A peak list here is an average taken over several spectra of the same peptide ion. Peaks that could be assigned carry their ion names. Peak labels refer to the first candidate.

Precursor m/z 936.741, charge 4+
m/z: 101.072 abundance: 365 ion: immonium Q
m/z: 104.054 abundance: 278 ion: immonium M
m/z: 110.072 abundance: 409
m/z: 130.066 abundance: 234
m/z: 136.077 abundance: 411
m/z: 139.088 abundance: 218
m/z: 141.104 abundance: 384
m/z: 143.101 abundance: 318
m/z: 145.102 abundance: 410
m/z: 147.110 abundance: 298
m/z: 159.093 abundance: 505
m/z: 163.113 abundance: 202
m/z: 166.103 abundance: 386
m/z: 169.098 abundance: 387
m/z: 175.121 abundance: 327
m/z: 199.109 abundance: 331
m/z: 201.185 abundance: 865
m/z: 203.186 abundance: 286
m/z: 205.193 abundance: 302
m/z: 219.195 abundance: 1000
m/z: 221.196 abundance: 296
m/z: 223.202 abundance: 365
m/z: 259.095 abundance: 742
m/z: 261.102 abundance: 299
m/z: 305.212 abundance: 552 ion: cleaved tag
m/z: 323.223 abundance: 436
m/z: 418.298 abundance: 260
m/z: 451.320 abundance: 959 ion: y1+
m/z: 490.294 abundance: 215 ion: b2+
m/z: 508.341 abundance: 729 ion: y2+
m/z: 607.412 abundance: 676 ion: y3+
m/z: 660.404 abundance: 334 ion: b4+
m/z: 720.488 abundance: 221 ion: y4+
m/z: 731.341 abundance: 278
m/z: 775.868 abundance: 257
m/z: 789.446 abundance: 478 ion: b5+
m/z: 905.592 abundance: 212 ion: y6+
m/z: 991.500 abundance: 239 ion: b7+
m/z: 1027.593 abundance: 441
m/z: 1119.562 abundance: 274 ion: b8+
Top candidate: [+304.2054]-GQGLESDQSDSAAMTSMLIGLGVAQSGQIVGK[+304.2054]
Match probability: 90%
Mods: an iTRAQ 8-plex tag on the N-terminus and an iTRAQ 8-plex tag on K32
Matched intensity: 34%
Cleavages seen: 10 of 31
Source protein: Translocation and assembly module subunit TamB (tamB, P39321)
Protein positions: 1150-1181
Residues whose order the peaks leave open: G1-Q2, G3-L4, S6-D7, S9-S26, G27-Q28

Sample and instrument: The sample analysed here came from Escherichia coli. Tandem mass spectra were obtained by HCD.